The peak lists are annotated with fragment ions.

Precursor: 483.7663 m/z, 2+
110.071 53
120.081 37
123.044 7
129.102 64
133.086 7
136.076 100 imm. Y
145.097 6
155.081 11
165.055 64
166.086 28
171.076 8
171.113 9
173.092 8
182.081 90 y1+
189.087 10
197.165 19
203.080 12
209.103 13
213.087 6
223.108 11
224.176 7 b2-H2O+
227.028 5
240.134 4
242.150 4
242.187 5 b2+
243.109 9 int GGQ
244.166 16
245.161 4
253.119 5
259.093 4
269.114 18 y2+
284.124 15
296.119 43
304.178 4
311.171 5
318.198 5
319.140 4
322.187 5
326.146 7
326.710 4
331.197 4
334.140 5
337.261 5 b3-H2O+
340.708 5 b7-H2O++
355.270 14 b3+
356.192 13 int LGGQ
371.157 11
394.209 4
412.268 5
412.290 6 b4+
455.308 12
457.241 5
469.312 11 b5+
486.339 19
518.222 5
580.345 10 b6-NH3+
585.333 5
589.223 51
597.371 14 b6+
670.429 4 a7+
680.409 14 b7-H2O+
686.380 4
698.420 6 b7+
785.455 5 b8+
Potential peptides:
- KLLGGQTSY	99%
Modifications: none
Formula: C43H71N11O14
Precursor error: -0.2 ppm
Backbone bonds with an ion: 7 of 8
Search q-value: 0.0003
Protein: Supervillin (SVIL, O95425)
Location: 1535-1543
Organism: Homo sapiens

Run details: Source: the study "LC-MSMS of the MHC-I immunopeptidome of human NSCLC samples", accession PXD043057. The sample is from Homo sapiens. Conditions of this sample: material: lung tumor tissue; clinical group: non-small cell lung carcinoma; extract: MHC class I immunoprecipitation (W6/32), eluted peptides. No protease digestion was performed before the peptides were measured. For these measurements the instrument was orbitrap.